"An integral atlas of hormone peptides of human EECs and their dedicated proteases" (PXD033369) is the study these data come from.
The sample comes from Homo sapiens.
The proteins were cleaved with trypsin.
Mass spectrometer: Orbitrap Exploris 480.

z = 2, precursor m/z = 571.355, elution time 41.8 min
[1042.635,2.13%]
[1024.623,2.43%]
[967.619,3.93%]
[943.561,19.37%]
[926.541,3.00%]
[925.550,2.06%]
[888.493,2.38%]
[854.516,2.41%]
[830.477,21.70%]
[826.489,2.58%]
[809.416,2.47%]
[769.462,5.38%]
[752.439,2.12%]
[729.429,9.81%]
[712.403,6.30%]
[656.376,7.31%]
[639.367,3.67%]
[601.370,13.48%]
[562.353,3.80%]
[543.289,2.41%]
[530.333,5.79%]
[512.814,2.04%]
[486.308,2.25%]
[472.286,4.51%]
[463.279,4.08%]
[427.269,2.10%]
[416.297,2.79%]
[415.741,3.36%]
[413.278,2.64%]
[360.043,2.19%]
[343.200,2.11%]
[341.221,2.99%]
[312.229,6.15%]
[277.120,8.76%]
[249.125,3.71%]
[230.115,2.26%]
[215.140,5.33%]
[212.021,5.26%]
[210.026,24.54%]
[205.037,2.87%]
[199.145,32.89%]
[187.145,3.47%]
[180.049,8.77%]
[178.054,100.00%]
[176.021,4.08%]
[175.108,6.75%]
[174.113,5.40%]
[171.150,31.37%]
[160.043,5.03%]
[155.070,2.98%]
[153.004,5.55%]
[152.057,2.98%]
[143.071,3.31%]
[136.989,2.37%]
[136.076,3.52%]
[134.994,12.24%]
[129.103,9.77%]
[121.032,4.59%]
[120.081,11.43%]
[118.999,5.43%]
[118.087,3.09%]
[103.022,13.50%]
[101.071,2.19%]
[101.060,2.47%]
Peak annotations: imm. Q = 101.07; y1 = 118.09; a2 = 171.15; y2 = 175.11; b2 = 199.15; b3 = 312.23; LTQ internal = 343.20; b4 = 413.28; y8(2+) = 415.74; ANKL internal = 427.27; y9-H2O(2+) = 463.28; y9(2+) = 472.29; b10(2+) = 512.81; y5 = 530.33; precursor-H2O(2+) = 562.35; y6 = 601.37; y7-NH3 = 712.40; y7 = 729.43; y8 = 830.48; b8 = 854.52; y9-H2O = 925.55; y9-NH3 = 926.54; y9 = 943.56; b10 = 1024.62; y10 = 1042.64
Proposed peptide: VVLTQANKLGV
ID confidence: confident, 99%
Could also be: none in contention
Modifications: none | Calculated mass: 1140.6867 Da | Share of listed intensity explained: 39% | Cleavages seen: 9 of 10 | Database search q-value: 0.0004 | Organism: Homo sapiens | Measured neutral mass: 1140.695 Da | Residues the ladder does not order: N7-K8